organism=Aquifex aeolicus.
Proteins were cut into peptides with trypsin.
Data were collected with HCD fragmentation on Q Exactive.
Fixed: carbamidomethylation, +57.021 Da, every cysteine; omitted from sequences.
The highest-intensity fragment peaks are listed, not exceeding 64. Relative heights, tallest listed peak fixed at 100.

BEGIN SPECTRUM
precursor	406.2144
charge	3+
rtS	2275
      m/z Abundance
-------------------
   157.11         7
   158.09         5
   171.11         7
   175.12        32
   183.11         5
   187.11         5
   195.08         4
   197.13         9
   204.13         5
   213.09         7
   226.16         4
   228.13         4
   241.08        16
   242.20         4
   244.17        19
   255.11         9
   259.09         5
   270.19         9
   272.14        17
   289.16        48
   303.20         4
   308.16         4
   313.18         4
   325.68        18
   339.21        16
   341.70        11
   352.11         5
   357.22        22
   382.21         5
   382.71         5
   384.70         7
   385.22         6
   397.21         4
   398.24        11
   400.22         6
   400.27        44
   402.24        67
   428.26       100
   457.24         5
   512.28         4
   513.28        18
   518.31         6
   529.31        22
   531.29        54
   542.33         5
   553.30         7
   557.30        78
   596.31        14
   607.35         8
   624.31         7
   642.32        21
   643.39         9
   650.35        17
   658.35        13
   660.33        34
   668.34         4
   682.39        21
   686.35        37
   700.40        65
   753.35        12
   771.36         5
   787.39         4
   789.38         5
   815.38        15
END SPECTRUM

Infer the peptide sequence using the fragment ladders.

Taking the precursor at m/z 406.2144 with its charge of 3+, we get a neutral mass of 1215.621 Da.

Reading the y ions from the C-terminus, with water plus a proton (19.018) as the start:
y1 175.12: +156.10 = R
y2 289.16: +114.04 = N
y3 402.24: +113.08 = L/I
y4 531.29: +129.05 = E
y5 660.33: +129.04 = E
y6 789.38: +129.05 = E
What is left from the last y ion to MH+: 427.25 = a gap of unknown composition

The b ions, taken from the N-terminus, build up from a proton (1.007):
b2 270.19: +269.18 = a gap, perhaps L/I + R
b3 357.22: +87.03 = S
b4 428.26: +71.04 = A
b5 557.30: +129.04 = E
b6 686.35: +129.05 = E
b7 815.38: +129.03 = E
Beyond the last b ion, up to the whole peptide (MH+, less water): 383.24 = a gap of unknown composition

These singly charged ions give only part of the sequence: <gap 269.18>SAEEELNR. Mass does not tell L from I, so L stands for either.

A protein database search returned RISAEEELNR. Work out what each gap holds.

Gap 269.18 -> RI (269.185)
Peptide mass: 1215.621 Da (calculated).

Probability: 0.99
Annotated peaks:
175.12  y1
289.16  y2
402.24  y3
531.29  y4
660.33  y5
789.38  y6
270.19  b2
357.22  b3
428.26  b4
557.30  b5
686.35  b6
815.38  b7
157.11  y1-H2O
158.09  y1-NH3
272.14  y2-NH3
385.22  y3-NH3
513.28  y4-H2O
642.32  y5-H2O
771.36  y6-H2O
339.21  b3-H2O
668.34  b6-H2O
242.20  a2
400.27  a4
529.31  a5
658.35  a6
787.39  a7
228.13  int. LN
241.08  int. EE-H2O
259.09  int. EE